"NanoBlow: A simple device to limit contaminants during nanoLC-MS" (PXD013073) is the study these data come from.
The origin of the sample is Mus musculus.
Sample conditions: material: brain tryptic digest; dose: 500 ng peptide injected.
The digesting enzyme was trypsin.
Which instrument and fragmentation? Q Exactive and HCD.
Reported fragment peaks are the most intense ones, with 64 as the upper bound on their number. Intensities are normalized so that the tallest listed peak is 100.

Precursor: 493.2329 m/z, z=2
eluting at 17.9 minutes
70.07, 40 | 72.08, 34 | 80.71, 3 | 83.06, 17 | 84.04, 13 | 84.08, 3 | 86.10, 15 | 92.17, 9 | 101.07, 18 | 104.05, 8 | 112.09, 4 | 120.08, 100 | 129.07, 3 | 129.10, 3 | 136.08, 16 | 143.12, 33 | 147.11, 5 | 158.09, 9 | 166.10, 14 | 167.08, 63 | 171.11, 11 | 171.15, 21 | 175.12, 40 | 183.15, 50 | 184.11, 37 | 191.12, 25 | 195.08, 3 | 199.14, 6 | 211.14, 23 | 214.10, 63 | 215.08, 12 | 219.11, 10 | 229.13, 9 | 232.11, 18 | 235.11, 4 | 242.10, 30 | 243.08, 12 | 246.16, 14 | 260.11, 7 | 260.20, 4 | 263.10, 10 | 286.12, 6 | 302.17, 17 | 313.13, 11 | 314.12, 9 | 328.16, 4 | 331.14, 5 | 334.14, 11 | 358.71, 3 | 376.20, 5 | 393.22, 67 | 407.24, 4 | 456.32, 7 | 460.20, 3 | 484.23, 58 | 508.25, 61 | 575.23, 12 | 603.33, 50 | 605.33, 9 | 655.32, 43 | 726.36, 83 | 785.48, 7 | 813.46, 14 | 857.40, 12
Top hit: QMAFDFAR
Conf.: 99%
Calculated monoisotopic mass: 984.4487 Da
Cleavages seen: 7 of 7
From protein: Clathrin coat assembly protein AP180 (Snap91, Q61548)
Fragment ions:
y1 175.12
y2 246.16
y3 393.22
y4 508.25
y5 655.32
y5²⁺ 328.16
y6 726.36
y7 857.40
b2 260.11
b3 331.14
y1-NH3 158.09
y2-NH3 229.13
y3-NH3 376.20
b2-H2O 242.10
b2-NH3 243.08
b3-H2O 313.13
b3-NH3 314.12
b4-H2O 460.20
b5-H2O 575.23
a1 101.07
a2 232.11
p-H2O²⁺ 484.23
internal AF-CO 191.12
internal AF 219.11
internal FD-CO 235.11
internal FD 263.10
internal AFD 334.14
Imm-Q-NH3 84.04
Imm-M 104.05
Imm-R-NH3 112.09
Imm-F 120.08